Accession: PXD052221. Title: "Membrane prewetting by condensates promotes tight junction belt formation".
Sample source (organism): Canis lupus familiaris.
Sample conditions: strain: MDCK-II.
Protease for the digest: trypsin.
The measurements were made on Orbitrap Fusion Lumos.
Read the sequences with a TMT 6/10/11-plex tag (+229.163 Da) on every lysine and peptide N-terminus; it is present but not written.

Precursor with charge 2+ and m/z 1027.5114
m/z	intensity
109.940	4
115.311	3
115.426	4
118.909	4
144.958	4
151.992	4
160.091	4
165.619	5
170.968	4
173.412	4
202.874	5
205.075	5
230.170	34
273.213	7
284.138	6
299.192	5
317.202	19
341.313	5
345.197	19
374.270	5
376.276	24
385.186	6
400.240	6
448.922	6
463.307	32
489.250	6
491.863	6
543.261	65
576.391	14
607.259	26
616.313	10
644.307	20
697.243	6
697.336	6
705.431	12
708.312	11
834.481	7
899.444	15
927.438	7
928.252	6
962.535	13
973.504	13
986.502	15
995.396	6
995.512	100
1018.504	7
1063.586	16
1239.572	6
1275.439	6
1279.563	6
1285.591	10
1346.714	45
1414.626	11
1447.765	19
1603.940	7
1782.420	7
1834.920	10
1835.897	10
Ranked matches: {"DM(ox)DTPWTQEEISK": 0.99}
PTMs: oxidation on M2
Formula: C83[13C]8H142N18[15N]2O31S
Calculated mass: 2053.0080 Da
Mass error: +0.1 ppm
Explained intensity: 69%
From protein: Microtubule-associated protein (MAP4, A0A8C0P3H4)
Location: 689-701
Species: Canis lupus
Measured neutral mass: 2053.008 Da
Assigned peaks:
y1 376.276
y2 463.307
y3 576.391
y4 705.431
y5 834.481
y6 962.535
y7 1063.586
y9 1346.714
y10 1447.765
b1 345.197
b3 607.259
b4 708.312
b3-CH4SO 543.261
b4-CH4SO 644.307
b6-CH4SO 927.438
b9-CH4SO 1285.591
b10-CH4SO 1414.626
a1 317.202
prec-CH4SO++ 995.512
prec-H2O++ 1018.504
int. TPW 385.186
whole tag 230.170